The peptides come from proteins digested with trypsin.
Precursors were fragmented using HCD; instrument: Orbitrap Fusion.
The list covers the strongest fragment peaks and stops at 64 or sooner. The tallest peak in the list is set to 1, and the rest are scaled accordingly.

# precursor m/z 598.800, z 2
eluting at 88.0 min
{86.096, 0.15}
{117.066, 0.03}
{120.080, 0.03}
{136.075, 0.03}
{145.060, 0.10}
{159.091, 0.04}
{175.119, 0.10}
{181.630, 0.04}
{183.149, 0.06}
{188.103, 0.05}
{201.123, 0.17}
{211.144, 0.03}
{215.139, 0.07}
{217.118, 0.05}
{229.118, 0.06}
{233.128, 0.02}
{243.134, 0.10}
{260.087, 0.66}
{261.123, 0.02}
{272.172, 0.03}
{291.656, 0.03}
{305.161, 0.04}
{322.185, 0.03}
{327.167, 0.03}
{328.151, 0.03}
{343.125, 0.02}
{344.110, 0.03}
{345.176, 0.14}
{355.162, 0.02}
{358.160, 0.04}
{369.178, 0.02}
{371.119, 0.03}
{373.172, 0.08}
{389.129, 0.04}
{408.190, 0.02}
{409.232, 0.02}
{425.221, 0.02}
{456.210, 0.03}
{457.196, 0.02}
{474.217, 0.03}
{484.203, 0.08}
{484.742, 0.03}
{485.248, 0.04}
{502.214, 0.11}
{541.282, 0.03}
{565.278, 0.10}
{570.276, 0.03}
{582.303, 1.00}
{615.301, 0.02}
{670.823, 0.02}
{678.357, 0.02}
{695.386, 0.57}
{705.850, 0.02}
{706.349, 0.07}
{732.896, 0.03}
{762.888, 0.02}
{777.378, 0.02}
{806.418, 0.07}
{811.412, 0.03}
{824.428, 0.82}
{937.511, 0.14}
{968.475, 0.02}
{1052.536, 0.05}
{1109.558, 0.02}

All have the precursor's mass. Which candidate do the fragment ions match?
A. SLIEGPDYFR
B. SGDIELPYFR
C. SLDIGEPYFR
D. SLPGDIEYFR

SGDIELPYFR (B).

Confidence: 0.99
Fragment ions: 86.096 -> Imm-L/I | 117.066 -> a2 | 120.080 -> Imm-F | 136.075 -> Imm-Y | 145.060 -> b2 | 175.119 -> y1 | 183.149 -> internal LP-28 | 201.123 -> internal DI-28 | 211.144 -> internal LP | 215.139 -> internal IE-28 | 229.118 -> internal DI | 233.128 -> internal PY-28 | 243.134 -> internal IE | 260.087 -> b3 | 261.123 -> internal PY | 305.161 -> y2-17 | 322.185 -> y2 | 345.176 -> a4 | 355.162 -> b4-18 | 358.160 -> internal DIE | 373.172 -> b4 | 408.190 -> internal PYF | 474.217 -> a5 | 484.203 -> b5-18 | 485.248 -> y3 | 502.214 -> b5 | 565.278 -> y4-17 | 582.303 -> y4 | 615.301 -> b6 | 678.357 -> y5-17 | 695.386 -> y5 | 806.418 -> y6-18 | 824.428 -> y6 | 937.511 -> y7 | 1052.536 -> y8 | 1109.558 -> y9